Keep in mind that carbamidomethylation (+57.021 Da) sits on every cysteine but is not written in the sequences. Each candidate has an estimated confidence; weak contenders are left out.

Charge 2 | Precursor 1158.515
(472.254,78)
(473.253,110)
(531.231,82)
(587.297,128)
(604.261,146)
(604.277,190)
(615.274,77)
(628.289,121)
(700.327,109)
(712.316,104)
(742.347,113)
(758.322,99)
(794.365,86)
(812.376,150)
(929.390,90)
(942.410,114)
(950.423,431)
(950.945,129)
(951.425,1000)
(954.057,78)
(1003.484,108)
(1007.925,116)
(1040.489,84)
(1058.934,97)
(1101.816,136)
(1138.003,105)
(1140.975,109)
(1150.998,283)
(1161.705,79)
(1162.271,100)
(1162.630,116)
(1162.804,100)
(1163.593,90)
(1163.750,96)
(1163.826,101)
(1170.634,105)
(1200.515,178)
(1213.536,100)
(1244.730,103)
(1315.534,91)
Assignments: 604.277 y(4), 812.376 y(6) +AH, 1040.489 y(8) +LD, 1200.515 y(9) +C, 950.423 y(15)^2+, 1007.925 y(16)^2+ +D, 628.289 b(6), 794.365 y(6)-H2O, 758.322 b(7)-NH3, 472.254 int PNFI
Best match: SITDPNFINNCLDAHNEWR
Certainty: fairly high, 90%
Modified residues: only the fixed ones
Chemical formula: C99H146N30O33S
Monoisotopic mass: 2315.0389 Da
Share of listed intensity explained: 27%
Bond coverage: 7 of 18
Termini: one end was not made by the enzyme

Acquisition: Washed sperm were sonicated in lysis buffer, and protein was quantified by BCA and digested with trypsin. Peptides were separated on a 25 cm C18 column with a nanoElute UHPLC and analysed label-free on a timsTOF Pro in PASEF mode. Peptides were generated by digestion with trypsin. The spectra were recorded on timsTOF Pro.